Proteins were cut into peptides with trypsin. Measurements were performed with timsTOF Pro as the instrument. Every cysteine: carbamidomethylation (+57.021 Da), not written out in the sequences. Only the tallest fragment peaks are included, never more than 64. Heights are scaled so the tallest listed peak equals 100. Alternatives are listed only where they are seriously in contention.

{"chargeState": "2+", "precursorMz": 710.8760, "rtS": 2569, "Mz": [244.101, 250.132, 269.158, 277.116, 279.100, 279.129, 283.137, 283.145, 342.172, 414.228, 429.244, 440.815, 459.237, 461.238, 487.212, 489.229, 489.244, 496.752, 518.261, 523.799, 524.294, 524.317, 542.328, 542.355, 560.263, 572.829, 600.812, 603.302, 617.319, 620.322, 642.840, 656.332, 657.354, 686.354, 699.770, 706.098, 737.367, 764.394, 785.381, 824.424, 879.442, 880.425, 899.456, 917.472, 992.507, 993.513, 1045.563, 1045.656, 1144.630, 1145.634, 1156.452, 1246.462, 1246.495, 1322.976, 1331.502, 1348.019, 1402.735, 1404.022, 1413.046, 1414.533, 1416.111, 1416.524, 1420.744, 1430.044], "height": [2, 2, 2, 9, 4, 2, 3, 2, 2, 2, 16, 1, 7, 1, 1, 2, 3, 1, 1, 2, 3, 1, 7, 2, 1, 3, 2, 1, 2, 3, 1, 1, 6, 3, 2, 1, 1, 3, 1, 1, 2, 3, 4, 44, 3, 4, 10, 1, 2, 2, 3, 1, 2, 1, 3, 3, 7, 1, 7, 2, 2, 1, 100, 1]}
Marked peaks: 429.244 [y4], 542.328 [y5], 657.354 [y6], 917.472 [y8], 459.237 [y8^2], 1045.563 [y9], 1144.630 [y10], 277.116 [b2], 764.394 [b6], 992.507 [b8], 496.752 [b8^2], 899.456 [y8-H2O], 1420.744 [p], 283.137 [internal PQG], 489.229 [internal PYDL], 993.513 [b8 isotope], 1145.634 [y10 isotope]
Top hit: FEVKPYDLPQGK
Posterior probability: 0.99
Calculated monoisotopic mass: 1419.7398 Da
Mass error: -1.7 ppm
Share of listed intensity explained: 70%
Cleavages seen: 6 of 11
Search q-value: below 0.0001